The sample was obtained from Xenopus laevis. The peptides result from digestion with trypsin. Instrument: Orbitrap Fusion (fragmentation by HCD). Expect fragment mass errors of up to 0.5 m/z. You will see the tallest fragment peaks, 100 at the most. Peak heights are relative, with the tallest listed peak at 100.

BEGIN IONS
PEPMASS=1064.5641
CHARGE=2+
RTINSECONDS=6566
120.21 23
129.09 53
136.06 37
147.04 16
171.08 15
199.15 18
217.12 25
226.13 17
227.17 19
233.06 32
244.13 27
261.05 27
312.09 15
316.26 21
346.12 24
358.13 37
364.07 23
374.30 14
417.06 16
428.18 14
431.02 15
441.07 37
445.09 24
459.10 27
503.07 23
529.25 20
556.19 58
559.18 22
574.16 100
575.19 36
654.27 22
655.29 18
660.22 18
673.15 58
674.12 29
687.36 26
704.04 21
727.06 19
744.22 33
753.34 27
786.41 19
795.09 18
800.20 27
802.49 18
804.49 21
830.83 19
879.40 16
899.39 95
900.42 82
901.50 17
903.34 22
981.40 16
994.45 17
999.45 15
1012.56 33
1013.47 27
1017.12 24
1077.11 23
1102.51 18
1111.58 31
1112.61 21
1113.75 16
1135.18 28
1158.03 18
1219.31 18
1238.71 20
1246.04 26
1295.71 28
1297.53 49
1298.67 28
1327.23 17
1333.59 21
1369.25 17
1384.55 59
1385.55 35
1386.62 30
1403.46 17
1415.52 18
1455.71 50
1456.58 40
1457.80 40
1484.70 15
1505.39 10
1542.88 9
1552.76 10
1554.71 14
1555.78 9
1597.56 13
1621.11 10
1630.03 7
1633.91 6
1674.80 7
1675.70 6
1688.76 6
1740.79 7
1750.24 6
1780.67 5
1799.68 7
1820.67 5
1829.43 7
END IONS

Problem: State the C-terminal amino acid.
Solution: Lysine (K).

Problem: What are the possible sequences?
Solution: (pyro)-QVFTDVASGEVLPDLAEKVK
Est. probability: 99%

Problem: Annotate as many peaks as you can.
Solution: [(147.04, "y1"), (358.13, "b3"), (374.30, "y3"), (431.02, "a4"), (441.07, "b4-H2O"), (459.10, "b4"), (503.07, "y4"), (574.16, "b5 or y5"), (673.15, "b6"), (674.12, "b6 isotope"), (687.36, "y6"), (744.22, "b7"), (802.49, "y7"), (899.39, "y8"), (994.45, "y9-H2O"), (1012.56, "y9"), (1013.47, "y9 isotope"), (1111.58, "y10"), (1112.61, "y10 isotope"), (1297.53, "y12"), (1298.67, "y12 isotope"), (1384.55, "y13"), (1385.55, "y13 isotope"), (1455.71, "y14"), (1456.58, "y14 isotope"), (1554.71, "y15 or b15")]

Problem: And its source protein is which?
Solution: Tetratricopeptide repeat protein 27 (ttc27.L, A0A1L8G7S0), residues 801 to 820.